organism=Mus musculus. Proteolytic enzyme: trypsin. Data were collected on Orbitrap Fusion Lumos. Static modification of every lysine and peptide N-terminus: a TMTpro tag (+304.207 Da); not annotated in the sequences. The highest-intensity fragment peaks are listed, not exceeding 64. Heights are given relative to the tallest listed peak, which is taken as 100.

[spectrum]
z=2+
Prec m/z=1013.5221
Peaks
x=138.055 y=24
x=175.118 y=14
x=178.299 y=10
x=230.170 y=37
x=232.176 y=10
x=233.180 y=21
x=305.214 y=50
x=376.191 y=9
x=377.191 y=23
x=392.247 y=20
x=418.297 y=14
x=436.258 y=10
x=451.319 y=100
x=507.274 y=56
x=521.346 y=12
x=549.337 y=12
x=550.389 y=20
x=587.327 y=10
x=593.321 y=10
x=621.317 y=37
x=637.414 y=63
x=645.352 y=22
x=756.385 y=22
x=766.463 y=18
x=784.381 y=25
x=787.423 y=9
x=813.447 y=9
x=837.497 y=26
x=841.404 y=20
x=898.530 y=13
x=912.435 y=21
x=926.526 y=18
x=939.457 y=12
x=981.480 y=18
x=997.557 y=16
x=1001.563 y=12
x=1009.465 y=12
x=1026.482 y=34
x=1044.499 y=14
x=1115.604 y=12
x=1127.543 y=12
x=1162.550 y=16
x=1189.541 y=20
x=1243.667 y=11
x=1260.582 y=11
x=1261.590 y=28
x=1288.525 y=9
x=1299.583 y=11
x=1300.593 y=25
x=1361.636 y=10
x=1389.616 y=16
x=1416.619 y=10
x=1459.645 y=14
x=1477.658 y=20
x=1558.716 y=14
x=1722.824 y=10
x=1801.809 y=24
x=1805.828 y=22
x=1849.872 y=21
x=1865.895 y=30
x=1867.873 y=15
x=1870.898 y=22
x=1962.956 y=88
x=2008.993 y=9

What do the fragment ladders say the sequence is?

The precursor has m/z 1013.5221 and charge 2+, which gives a neutral mass of 2025.030 Da.

In the y series, reading runs from the C-terminus and begins at water plus a proton (19.018):
y1 451.319: +432.301 = K(+304.21)
y2 550.389: +99.070 = V
y4 766.463: +216.074 = possibly C + L/I, or D + T, or E + S (order not shown)
y5 837.497: +71.034 = A
Last y ion to MH+: 1188.54 = a stretch that the mass alone does not identify

From the N-terminus, the b series, with one proton (1.007) as its origin:
b1 392.247: +391.240 = S with the terminal +304.21
b2 507.274: +115.027 = D
b3 621.317: +114.043 = N
b4 784.381: +163.064 = Y
b5 841.404: +57.023 = G
b6 912.435: +71.031 = A
b7 1026.482: +114.047 = N
b8 1189.541: +163.059 = Y
b9 1260.582: +71.041 = A
b10 1389.616: +129.034 = E
Final b -> MH+ less water: 618.41 = a stretch that the mass alone does not identify

Given the precursor mass, the b ion at 1389.616 and the y ion at 550.389 break bonds that are 87.04 apart: S

SDNYGANYAESVK matches; calculated mass 2025.030 Da.

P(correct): 99%
Peaks accounted for: 451.319: y1 | 550.389: y2 | 766.463: y4 | 837.497: y5 | 593.321: y8++ | 392.247: b1 | 507.274: b2 | 621.317: b3 | 784.381: b4 | 841.404: b5 | 912.435: b6 | 1026.482: b7 | 1189.541: b8 | 1260.582: b9 | 1389.616: b10 | 756.385: a4 | 1361.636: a10 | 305.214: whole tag